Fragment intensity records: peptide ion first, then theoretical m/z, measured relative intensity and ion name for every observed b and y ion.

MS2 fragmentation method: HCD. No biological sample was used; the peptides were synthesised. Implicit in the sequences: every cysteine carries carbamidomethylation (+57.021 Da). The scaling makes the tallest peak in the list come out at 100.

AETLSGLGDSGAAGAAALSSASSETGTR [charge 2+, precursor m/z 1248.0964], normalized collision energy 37
982.44,100 <y10>
1365.66,78 <y15>
1095.53,59 <y11>
1166.56,59 <y12>
434.24,59 <y4>
1237.60,58 <y13>
1436.70,52 <y16>
302.13,51 <b3>
201.09,49 <b2>
895.41,46 <y9>
737.34,40 <y7>
175.12,35 <y1>
1564.76,34 <y18>
1651.79,33 <y19>
808.38,30 <y8>
1823.84,26 <y21>
650.31,26 <y6>
333.19,24 <y3>
1308.64,22 <y14>
1507.73,19 <y17>
563.28,14 <y5>
559.27,11 <b6>
1766.82,9 <y20>
826.40,8 <y19^2+>
1993.94,7 <y23>
415.22,6 <b4>
672.36,6 <b7>
276.17,6 <y2>
502.25,5 <b5>
1097.53,4 <y25^2+>
1936.92,4 <y22>
1059.50,2 <b12>
683.33,2 <y15^2+>

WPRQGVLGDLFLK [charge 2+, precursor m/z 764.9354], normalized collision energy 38
1009.52,100 <b9>
147.11,44 <y1>
260.20,35 <y2>
505.26,32 <b9^2+>
1122.61,25 <b10>
1269.67,23 <b11>
407.27,14 <y3>
724.39,9 <b6>
520.35,8 <y4>
561.81,6 <b10^2+>
837.47,6 <b7>
1245.73,4 <y11>
635.34,3 <b11^2+>
894.49,3 <b8>
1382.76,3 <b12>
671.90,3 <y12^2+>
692.40,3 <y6>
568.30,3 <b4>
440.24,2 <b3>

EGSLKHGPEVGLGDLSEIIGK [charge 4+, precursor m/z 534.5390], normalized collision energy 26
688.84,100 <b14^2+>
646.38,59 <y6>
559.34,25 <y5>
745.39,19 <b15^2+>
430.30,17 <y4>
204.13,17 <y2>
317.22,13 <y3>
526.27,13 <b16^3+>
147.11,11 <y1>
546.28,11 <b11^2+>
602.82,8 <b12^2+>
631.33,7 <b13^2+>
853.42,7 <b17^2+>
323.69,7 <y6^2+>
759.46,6 <y7>
380.23,5 <y7^2+>
909.97,3 <b18^2+>
788.90,2 <b16^2+>
652.34,2 <b6>
931.51,2 <y9>
931.52,2 <y18^2+>
709.36,2 <b7>
258.14,2 <b5^2+>

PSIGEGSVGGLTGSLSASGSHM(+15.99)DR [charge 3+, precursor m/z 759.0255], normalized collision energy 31
963.39,100 <y9>
185.09,100 <b2>
805.33,99 <y7>
175.12,73 <y1>
876.36,64 <y8>
718.29,53 <y6>
774.86,38 <y16^2+>
482.20,38 <y9^2+>
484.24,36 <b5>
841.41,36 <b10>
661.29,30 <y13^2+>
403.17,28 <y7^2+>
954.49,28 <b11>
989.45,27 <y21^2+>
1220.53,25 <y12>
1076.48,25 <y10>
298.18,23 <b3>
574.24,21 <y4>
784.38,21 <b9>
1321.58,19 <y13>
824.39,18 <y17^2+>
727.36,17 <b8>
219.09,16 <y3^2+>
355.20,15 <b4>
437.18,14 <y3>
610.77,13 <y12^2+>
1199.59,12 <b14>
538.74,11 <y10^2+>
290.15,10 <y2>
746.35,10 <y15^2+>
438.69,10 <y8^2+>
541.26,10 <b6>
359.65,10 <y6^2+>
287.62,5 <y4^2+>

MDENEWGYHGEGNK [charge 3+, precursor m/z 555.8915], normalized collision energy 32
861.38,100 <y8>
767.81,98 <y13^2+>
247.07,84 <b2>
1047.46,77 <y9>
147.11,64 <y1>
504.24,59 <y5>
431.20,50 <y8^2+>
641.30,49 <y6>
524.24,44 <y9^2+>
710.30,42 <y12^2+>
645.78,42 <y11^2+>
318.18,29 <y3>
1176.51,21 <y10>
321.15,19 <y6^2+>
804.36,19 <y7>
588.76,16 <y10^2+>
131.08,16 <y2^2+>
261.16,13 <y2>

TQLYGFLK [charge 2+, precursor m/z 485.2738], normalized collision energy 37
230.11,100 <b2>
464.29,64 <y4>
627.35,59 <y5>
740.43,59 <y6>
260.20,57 <y2>
147.11,45 <y1>
407.27,19 <y3>
343.20,7 <b3>
314.18,3 <y5^2+>
868.49,3 <y7>